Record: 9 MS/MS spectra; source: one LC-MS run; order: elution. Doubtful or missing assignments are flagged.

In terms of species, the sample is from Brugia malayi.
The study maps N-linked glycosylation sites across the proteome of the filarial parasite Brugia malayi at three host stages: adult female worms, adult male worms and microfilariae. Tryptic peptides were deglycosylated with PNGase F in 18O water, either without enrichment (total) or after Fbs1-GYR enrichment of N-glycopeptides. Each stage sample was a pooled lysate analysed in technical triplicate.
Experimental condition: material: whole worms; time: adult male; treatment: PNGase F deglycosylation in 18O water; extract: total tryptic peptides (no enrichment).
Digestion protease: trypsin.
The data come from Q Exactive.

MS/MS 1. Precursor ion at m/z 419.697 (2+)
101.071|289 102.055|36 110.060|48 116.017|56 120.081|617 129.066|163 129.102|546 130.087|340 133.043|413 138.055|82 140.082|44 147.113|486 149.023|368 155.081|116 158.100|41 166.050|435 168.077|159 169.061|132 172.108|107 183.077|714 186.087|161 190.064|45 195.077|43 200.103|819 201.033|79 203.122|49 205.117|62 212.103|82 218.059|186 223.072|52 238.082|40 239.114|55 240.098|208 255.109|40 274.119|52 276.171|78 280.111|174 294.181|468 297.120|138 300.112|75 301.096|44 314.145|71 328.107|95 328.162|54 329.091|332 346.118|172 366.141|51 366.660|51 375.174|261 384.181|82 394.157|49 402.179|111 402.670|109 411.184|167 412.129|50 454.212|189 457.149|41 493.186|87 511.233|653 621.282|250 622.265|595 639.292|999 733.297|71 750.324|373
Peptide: AQQGC[Carbamidomethyl]FK
Confidence in the match: almost certain
Labelled peaks: 147.11 = y(1) +K; 294.18 = y(2) +F; 454.21 = y(3) +C[Carbamidomethyl]; 511.23 = y(4) +G; 639.29 = y(5) +Q; 384.18 = y(6)^2+ +Q; 200.10 = b(2) +AQ; 328.16 = b(3) +Q; 129.10 = y(1)-H2O; 130.09 = y(1)-NH3; 276.17 = y(2)-H2O; 622.27 = y(5)-NH3; 750.32 = y(6)-NH3; 183.08 = b(2)-NH3; 172.11 = a(2); 411.18 = p-NH3^2+; 186.09 = QG internal; 190.06 = GC[Carbamidomethyl]-CO internal; 218.06 = GC[Carbamidomethyl] internal; 314.15 = QQG internal; 346.12 = QGC[Carbamidomethyl] internal; 493.19 = QGC[Carbamidomethyl]F internal; 101.07 = Q immonium; 120.08 = F immonium; 133.04 = C(cam) immonium

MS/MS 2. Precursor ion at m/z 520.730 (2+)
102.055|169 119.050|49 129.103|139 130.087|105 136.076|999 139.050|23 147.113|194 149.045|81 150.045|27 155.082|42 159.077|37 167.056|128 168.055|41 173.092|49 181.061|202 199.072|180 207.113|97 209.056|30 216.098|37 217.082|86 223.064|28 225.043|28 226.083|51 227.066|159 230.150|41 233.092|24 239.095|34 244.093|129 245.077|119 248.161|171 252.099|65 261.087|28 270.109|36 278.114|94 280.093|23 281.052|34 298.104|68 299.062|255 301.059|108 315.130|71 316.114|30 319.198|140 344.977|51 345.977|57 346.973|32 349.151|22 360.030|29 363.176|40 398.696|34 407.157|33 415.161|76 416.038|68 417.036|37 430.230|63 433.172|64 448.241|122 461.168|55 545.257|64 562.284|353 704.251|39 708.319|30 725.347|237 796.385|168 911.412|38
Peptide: EDAYNEATK
Confidence in the match: almost certain
Labelled peaks: 147.11 = y(1) +K; 248.16 = y(2) +T; 319.20 = y(3) +A; 448.24 = y(4) +E; 562.28 = y(5) +N; 725.35 = y(6) +Y; 363.18 = y(6)^2+; 796.39 = y(7) +A; 398.70 = y(7)^2+; 911.41 = y(8) +D; 245.08 = b(2) +ED; 316.11 = b(3) +A; 129.10 = y(1)-H2O; 130.09 = y(1)-NH3; 230.15 = y(2)-H2O; 430.23 = y(4)-H2O; 545.26 = y(5)-NH3; 708.32 = y(6)-NH3; 227.07 = b(2)-H2O; 298.10 = b(3)-H2O; 461.17 = b(4)-H2O; 704.25 = b(6)-H2O; 102.06 = a(1); 217.08 = a(2); 155.08 = AT-H2O internal; 173.09 = AT internal; 216.10 = NE-CO internal; 226.08 = NE-H2O internal; 244.09 = NE internal; 278.11 = YN internal; 315.13 = NEA internal; 349.15 = AYN internal; 407.16 = YNE internal; 136.08 = Y immonium

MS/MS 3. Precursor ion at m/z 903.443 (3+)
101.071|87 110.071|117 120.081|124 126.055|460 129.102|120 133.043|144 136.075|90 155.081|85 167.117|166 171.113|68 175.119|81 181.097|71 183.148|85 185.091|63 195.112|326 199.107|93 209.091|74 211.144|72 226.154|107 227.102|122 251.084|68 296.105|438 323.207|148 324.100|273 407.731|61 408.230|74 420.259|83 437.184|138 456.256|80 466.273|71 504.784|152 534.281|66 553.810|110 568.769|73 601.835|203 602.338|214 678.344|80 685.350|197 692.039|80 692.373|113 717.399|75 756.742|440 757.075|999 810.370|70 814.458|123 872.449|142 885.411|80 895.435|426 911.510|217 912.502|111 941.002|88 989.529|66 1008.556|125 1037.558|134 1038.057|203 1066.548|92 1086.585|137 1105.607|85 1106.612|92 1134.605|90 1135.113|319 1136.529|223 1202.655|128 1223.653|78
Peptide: STFASNPLTPPLGTSTPTQYQDTQR
Confidence in the match: about even
Labelled peaks: 175.12 = y(1) +R; 810.37 = y(6); 1136.53 = y(9) +PTQ; 568.77 = y(9)^2+; 895.44 = y(16)^2+; 101.07 = Q immonium; 120.08 = F immonium; 136.08 = Y immonium
Probably co-isolated: C[Carbamidomethyl]YIPPPPPPKPEEPPPPPPGPPPPR, charge 3, m/z 902.14; its peaks: 324.10 = b(2); 437.18 = b(3); 466.27 = y(4); 717.40 = y(7); 814.46 = y(8); 911.51 = y(9); 1008.56 = y(10); 1105.61 = y(11)

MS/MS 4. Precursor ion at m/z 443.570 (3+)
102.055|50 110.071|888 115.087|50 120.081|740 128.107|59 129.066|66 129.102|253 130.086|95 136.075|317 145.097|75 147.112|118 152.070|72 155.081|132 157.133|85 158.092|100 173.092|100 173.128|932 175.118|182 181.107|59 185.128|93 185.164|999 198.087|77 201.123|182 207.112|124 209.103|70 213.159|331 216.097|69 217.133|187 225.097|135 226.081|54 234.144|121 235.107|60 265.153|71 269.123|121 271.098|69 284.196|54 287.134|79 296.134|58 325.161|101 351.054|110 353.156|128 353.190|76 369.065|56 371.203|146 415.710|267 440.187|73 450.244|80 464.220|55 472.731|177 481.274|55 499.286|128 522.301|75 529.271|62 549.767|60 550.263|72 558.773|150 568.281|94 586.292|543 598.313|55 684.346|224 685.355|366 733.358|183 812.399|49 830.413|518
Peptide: VIATNPFGSAHSK
Confidence in the match: almost certain
Labelled peaks: 147.11 = y(1) +K; 234.14 = y(2) +S; 371.20 = y(3) +H; 529.27 = y(5) +SA; 586.29 = y(6) +G; 733.36 = y(7) +F; 830.41 = y(8) +P; 415.71 = y(8)^2+; 472.73 = y(9)^2+ +N; 558.77 = y(11)^2+ +AT; 213.16 = b(2) +VI; 284.20 = b(3) +A; 499.29 = b(5) +TN; 129.10 = y(1)-H2O; 130.09 = y(1)-NH3; 353.19 = y(3)-H2O; 568.28 = y(6)-H2O; 812.40 = y(8)-H2O; 464.22 = y(9)-NH3^2+; 549.77 = y(11)-H2O^2+; 550.26 = y(11)-NH3^2+; 481.27 = b(5)-H2O; 185.16 = a(2); 145.10 = AT-CO internal; 155.08 = AT-H2O internal; 157.13 = IA-CO internal; 173.09 = AT internal; 181.11 = AH-CO internal; 185.13 = IA internal; 198.09 = TN-H2O internal; 209.10 = AH internal; 216.10 = TN internal; 225.10 = HS internal; 269.12 = ATN-H2O internal; 287.13 = ATN internal; 296.13 = SAH internal; 353.16 = GSAH internal; 110.07 = H immonium; 120.08 = F immonium

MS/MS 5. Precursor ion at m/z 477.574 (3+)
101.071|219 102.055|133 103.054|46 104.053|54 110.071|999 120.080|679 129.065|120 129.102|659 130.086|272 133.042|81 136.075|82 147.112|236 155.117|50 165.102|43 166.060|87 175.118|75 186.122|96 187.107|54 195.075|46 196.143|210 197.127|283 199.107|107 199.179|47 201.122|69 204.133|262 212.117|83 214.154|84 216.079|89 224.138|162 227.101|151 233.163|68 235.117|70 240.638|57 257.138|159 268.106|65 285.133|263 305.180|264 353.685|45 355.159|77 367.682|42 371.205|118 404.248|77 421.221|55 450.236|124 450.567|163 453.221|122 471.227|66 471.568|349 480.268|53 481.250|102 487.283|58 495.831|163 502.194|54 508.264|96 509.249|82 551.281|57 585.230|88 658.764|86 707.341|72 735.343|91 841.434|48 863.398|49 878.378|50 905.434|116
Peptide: QLFHPEQM[Oxidation]VTGK
Confidence in the match: almost certain
Labelled peaks: 147.11 = y(1) +K; 204.13 = y(2) +G; 305.18 = y(3) +T; 404.25 = y(4) +V; 551.28 = y(5) +M[Oxidation]; 905.43 = y(8) +PEQ; 453.22 = y(8)^2+; 129.10 = y(1)-H2O; 130.09 = y(1)-NH3; 186.12 = y(2)-H2O; 187.11 = y(2)-NH3; 487.28 = y(5)-CH4SO; 841.43 = y(8)-CH4SO; 421.22 = y(8)-CH4SO^2+; 224.14 = b(2)-H2O; 371.21 = b(3)-H2O; 508.26 = b(4)-H2O; 509.25 = b(4)-NH3; 735.34 = b(6)-NH3; 367.68 = b(6)-H2O^2+; 863.40 = b(7)-NH3; 101.07 = a(1); 214.15 = a(2); 471.57 = p-H2O^3+; 199.11 = PE-CO internal; 201.12 = VT internal; 227.10 = PE internal; 235.12 = HP internal; 257.14 = FH-CO internal; 285.13 = FH internal; 355.16 = PEQ internal; 502.19 = PEQM[Oxidation] internal; 102.06 = E immonium; 104.05 = M immonium; 110.07 = H immonium; 120.08 = F immonium

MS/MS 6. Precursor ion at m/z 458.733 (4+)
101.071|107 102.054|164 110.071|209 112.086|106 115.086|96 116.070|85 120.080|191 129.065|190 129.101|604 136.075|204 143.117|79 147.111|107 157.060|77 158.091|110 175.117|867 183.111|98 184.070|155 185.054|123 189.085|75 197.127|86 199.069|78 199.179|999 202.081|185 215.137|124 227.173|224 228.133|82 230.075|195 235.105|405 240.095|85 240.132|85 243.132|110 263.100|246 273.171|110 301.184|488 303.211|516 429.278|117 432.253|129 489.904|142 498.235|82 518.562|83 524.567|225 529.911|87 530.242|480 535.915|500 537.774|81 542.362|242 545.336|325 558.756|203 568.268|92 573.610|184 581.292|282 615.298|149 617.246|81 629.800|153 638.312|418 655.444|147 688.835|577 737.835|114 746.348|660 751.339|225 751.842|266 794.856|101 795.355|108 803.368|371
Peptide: IINDTNSEREDLEKR
Confidence in the match: almost certain
Labelled peaks: 175.12 = y(1) +R; 303.21 = y(2) +K; 432.25 = y(3) +E; 545.34 = y(4) +L; 273.17 = y(4)^2+; 537.77 = y(8)^2+; 581.29 = y(9)^2+ +S; 638.31 = y(10)^2+ +N; 688.84 = y(11)^2+ +T; 746.35 = y(12)^2+ +D; 803.37 = y(13)^2+ +N; 535.92 = y(13)^3+; 573.61 = y(14)^3+ +I; 227.17 = b(2) +II; 158.09 = y(1)-NH3; 629.80 = y(10)-NH3^2+; 737.84 = y(12)-NH3^2+; 794.86 = y(13)-NH3^2+; 199.18 = a(2); 184.07 = NS-H2O internal; 202.08 = NS internal; 215.14 = LE-CO internal; 228.13 = IN internal; 230.08 = ND internal; 243.13 = LE internal; 102.05 = E immonium; 112.09 = R-NH3 immonium; 795.36 = y(13)-NH3^2+ 13C
Probably co-isolated: DFILKPGK, charge 2, m/z 459.28; its peaks: 147.11 = y(1); 263.10 = b(2); 301.18 = y(3); 429.28 = y(4); 542.36 = y(5); 655.44 = y(6)

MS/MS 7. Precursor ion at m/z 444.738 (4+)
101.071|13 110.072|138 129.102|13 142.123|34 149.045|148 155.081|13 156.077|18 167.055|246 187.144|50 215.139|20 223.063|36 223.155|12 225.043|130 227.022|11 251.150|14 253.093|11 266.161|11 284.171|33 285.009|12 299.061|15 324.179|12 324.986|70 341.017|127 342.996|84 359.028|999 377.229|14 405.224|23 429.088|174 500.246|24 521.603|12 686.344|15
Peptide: ITPGIHLETQSVTDHK
Confidence in the match: highly likely
Labelled peaks: 284.17 = y(2) +HK; 500.25 = y(4) +TD; 686.34 = y(6) +SV; 215.14 = b(2) +IT; 129.10 = y(1)-H2O; 266.16 = y(2)-H2O; 187.14 = a(2); 101.07 = Q immonium; 110.07 = H immonium

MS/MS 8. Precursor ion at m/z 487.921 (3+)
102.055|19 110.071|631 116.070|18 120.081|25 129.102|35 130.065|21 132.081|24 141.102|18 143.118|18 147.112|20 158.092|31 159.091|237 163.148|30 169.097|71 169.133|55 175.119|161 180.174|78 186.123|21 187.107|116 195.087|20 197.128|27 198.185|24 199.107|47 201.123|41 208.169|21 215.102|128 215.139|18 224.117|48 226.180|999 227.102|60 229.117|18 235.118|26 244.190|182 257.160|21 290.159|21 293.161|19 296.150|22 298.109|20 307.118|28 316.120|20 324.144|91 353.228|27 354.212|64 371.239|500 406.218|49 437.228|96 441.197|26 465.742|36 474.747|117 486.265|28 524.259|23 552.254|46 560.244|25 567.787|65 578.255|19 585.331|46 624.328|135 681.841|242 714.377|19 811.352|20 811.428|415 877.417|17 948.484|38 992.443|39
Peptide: VDLWHPEVDPVR
Confidence in the match: almost certain
Labelled peaks: 175.12 = y(1) +R; 371.24 = y(3) +PV; 186.12 = y(3)^2+; 486.27 = y(4) +D; 585.33 = y(5) +V; 714.38 = y(6) +E; 811.43 = y(7) +P; 406.22 = y(7)^2+; 948.48 = y(8) +H; 474.75 = y(8)^2+; 567.79 = y(9)^2+ +W; 624.33 = y(10)^2+ +L; 681.84 = y(11)^2+ +D; 215.10 = b(2) +VD; 877.42 = b(7); 158.09 = y(1)-NH3; 257.16 = y(2)-NH3; 353.23 = y(3)-H2O; 354.21 = y(3)-NH3; 465.74 = y(8)-H2O^2+; 187.11 = a(2); 169.13 = PV-CO internal; 197.13 = PV internal; 199.11 = PE-CO internal; 201.12 = DL-CO internal; 227.10 = PE internal; 229.12 = DL internal; 235.12 = HP internal; 296.15 = WH-CO internal; 324.14 = WH internal; 437.23 = LWH internal; 441.20 = PEVD internal; 552.25 = DLWH internal; 102.06 = E immonium; 110.07 = H immonium; 159.09 = W immonium

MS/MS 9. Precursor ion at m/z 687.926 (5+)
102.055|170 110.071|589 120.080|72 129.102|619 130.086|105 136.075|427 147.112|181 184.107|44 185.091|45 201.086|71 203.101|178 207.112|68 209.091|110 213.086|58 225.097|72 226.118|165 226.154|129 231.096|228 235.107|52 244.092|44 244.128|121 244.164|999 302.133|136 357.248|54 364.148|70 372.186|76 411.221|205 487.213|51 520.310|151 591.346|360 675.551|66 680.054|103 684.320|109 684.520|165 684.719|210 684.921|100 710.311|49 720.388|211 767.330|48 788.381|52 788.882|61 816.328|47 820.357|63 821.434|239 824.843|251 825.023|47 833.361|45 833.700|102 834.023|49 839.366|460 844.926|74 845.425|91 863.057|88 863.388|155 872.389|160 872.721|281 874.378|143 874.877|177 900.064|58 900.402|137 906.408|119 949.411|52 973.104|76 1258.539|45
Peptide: DKQDYLQDHFENDVIGSHTSEGVTEAYIPK
Confidence in the match: almost certain
Labelled peaks: 147.11 = y(1) +K; 244.16 = y(2) +P; 357.25 = y(3) +I; 520.31 = y(4) +Y; 591.35 = y(5) +A; 720.39 = y(6) +E; 821.43 = y(7) +T; 411.22 = y(7)^2+; 788.38 = y(15)^2+; 844.93 = y(16)^2+ +I; 244.13 = b(2) +DK; 372.19 = b(3) +Q; 487.21 = b(4) +D; 710.31 = b(11)^2+; 767.33 = b(12)^2+ +N; 824.84 = b(13)^2+ +D; 874.38 = b(14)^2+ +V; 820.36 = b(21)^3+; 1258.54 = b(22)^2+ +G; 839.37 = b(22)^3+; 872.39 = b(23)^3+ +V; 129.10 = y(1)-H2O; 130.09 = y(1)-NH3; 226.15 = y(2)-H2O; 226.12 = b(2)-H2O; 235.11 = b(4)-H2O^2+; 816.33 = b(13)-NH3^2+; 684.32 = p-H2O^5+; 684.52 = p-NH3^5+; 201.09 = EA internal; 203.10 = TE-CO internal; 213.09 = TE-H2O internal; 225.10 = SH internal; 231.10 = TE internal; 244.09 = QD internal; 302.13 = TEA internal; 364.15 = EAY internal; 102.06 = E immonium; 110.07 = H immonium; 120.08 = F immonium; 136.08 = Y immonium; 684.72 = p-NH3^5+ 13C; 684.92 = p-NH3^5+ 13C2; 788.88 = y(15)^2+ 13C; 845.43 = y(16)^2+ 13C; 872.72 = b(23)^3+ 13C; 874.88 = b(14)^2+ 13C